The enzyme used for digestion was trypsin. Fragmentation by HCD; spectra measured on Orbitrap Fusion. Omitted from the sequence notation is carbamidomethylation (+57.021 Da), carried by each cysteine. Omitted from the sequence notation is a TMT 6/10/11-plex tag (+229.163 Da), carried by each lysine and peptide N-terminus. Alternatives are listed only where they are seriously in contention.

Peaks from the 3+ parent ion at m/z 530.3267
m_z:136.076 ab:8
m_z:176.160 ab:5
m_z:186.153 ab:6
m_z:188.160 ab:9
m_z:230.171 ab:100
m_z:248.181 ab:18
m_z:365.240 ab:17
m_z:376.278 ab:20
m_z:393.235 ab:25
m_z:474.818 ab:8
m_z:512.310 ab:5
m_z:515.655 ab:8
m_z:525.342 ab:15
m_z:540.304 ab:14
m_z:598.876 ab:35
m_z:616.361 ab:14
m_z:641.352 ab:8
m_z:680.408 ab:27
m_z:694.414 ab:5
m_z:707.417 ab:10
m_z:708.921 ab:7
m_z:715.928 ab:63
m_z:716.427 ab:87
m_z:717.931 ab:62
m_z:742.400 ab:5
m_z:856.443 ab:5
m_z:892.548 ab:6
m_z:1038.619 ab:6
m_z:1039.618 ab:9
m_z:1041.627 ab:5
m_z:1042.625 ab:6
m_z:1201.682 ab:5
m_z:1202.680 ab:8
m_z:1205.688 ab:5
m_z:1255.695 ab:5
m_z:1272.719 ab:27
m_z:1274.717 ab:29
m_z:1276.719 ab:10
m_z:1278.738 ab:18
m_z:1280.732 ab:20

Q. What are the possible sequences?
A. YFTTNKK
Confidence: 0.99

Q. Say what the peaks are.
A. 376.278 (y1), 474.818 (y4^2), 525.342 (y5^2), 598.876 (y6^2), 393.235 (b1), 540.304 (b2), 641.352 (b3), 742.400 (b4), 856.443 (b5), 365.240 (a1), 512.310 (a2), 136.076 (Imm-Y), 230.171 (tag ion)

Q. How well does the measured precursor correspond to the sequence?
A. With a calculated m/z of 530.3270, the error comes to -0.7 ppm.

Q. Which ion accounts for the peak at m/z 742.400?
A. m/z 742.400 corresponds to b4, i.e. the first 4 residues (YFTT), charge 1+.

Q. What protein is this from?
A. AP-2 complex subunit beta (Ap2b1, P62944), residues 6 to 12.

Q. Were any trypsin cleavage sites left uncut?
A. 1, located after K6.